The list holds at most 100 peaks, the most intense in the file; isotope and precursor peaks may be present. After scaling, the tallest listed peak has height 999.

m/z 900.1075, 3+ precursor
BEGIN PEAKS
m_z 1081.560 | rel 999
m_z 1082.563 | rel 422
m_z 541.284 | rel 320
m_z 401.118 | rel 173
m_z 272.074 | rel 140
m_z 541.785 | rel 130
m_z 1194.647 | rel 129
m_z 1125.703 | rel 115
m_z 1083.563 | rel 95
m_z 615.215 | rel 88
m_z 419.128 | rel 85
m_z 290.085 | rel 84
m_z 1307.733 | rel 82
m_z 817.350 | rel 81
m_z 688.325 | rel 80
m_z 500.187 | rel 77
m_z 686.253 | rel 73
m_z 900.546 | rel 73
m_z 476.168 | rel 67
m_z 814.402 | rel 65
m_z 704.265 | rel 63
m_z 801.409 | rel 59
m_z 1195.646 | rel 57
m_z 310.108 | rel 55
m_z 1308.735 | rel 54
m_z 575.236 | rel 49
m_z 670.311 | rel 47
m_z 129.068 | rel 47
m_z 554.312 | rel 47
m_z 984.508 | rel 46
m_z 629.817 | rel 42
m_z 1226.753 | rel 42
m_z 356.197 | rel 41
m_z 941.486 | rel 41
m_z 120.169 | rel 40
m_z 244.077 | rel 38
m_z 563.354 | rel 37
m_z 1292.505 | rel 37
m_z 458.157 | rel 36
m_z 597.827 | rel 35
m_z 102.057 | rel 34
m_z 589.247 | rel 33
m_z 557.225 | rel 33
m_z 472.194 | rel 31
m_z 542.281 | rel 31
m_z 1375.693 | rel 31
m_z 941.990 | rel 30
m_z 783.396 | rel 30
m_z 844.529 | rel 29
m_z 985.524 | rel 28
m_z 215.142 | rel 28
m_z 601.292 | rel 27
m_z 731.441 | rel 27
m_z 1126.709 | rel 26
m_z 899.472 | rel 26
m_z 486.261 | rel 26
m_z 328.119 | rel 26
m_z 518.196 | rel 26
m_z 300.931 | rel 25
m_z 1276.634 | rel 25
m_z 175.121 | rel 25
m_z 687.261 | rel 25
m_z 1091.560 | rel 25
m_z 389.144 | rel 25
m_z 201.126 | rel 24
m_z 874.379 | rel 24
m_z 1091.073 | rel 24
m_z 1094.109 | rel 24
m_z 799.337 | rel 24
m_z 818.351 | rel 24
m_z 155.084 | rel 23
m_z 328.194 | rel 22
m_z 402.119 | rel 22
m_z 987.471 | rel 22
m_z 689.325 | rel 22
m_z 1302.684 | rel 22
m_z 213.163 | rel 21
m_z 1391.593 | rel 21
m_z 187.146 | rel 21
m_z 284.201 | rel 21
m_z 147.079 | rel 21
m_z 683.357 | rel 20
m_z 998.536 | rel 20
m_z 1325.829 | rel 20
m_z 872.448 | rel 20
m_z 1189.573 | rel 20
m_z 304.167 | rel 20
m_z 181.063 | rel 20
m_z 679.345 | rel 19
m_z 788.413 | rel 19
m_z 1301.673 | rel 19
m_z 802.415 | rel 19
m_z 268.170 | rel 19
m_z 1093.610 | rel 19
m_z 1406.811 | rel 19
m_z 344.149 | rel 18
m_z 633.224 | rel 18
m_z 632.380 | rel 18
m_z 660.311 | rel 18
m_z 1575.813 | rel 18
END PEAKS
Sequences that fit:
  EC[+57.0215]EVDAISDGTDVLIPGIMEHIER (confidence 99%)
Mods: carbamidomethylation on C2
Calculated mass: 2697.2626 Da
Mass error: +14.1 ppm
Explained intensity: 68%
Bond coverage: 16 of 23
Assignments: 102.06 is a1, 155.08 is int. PG, 175.12 is y1, 201.13 is int. IS, 213.16 is int. VL, 268.17 is int. IPG, 272.07 is b2-H2O, 290.09 is b2, 304.17 is y2, 328.19 is int. DVL, 344.15 is int. EVD, 401.12 is b3-H2O, 402.12 is b3-H2O 13C, 419.13 is b3, 500.19 is b4-H2O, 518.20 is b4, 541.28 is y9^2, 541.79 is y9^2 13C, 554.31 is y4, 597.83 is y10^2, 615.22 is b5-H2O, 633.22 is b5, 683.36 is y5, 686.25 is b6-H2O, 687.26 is b6-H2O 13C, 704.27 is b6, 799.34 is b7-H2O, 814.40 is y6, 817.35 is b7, 818.35 is b7 13C, 941.49 is y17^2, 941.99 is y17^2 13C, 984.51 is y8, 1081.56 is y9, 1082.56 is y9 13C, 1083.56 is y9 13C2, 1194.65 is y10, 1195.65 is y10 13C, 1292.51 is b12, 1307.73 is y11, 1308.74 is y11 13C, 1391.59 is b13, 1406.81 is y12

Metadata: Sample details: material: bacterial cells; medium: meat simulation medium; time: exponential growth phase. Peptides were produced with trypsin as the protease. Mass spectrometer Q Exactive HF-X, fragmentation HCD.